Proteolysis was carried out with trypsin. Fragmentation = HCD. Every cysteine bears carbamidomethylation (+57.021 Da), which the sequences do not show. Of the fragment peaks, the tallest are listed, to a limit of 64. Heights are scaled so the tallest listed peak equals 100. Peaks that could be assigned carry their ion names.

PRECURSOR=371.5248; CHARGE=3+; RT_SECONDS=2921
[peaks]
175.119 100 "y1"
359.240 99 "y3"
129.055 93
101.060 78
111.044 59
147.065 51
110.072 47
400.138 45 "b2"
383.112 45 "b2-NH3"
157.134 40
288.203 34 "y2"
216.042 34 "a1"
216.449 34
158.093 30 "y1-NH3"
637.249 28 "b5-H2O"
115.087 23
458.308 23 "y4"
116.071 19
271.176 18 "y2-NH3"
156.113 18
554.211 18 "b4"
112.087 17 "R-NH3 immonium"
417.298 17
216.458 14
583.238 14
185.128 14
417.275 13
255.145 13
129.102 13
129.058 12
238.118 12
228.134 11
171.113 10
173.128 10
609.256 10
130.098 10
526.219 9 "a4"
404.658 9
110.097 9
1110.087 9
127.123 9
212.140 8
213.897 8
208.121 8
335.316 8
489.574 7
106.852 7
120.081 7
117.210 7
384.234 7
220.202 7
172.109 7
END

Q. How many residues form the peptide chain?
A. The peptide is 9 residues long.

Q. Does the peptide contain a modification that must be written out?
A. Yes, this peptide has phosphorylation on Y1.

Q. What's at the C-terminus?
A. It is arginine (R).

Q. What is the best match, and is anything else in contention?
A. Y(+79.97)RPGTVALR
Estimated probability: 99%

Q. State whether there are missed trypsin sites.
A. No missed sites.

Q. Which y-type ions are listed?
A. y1, y2, y3 and y4.

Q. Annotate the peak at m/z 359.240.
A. The signal at m/z 359.240 corresponds to y3, namely the last 3 residues (ALR), charge 1+.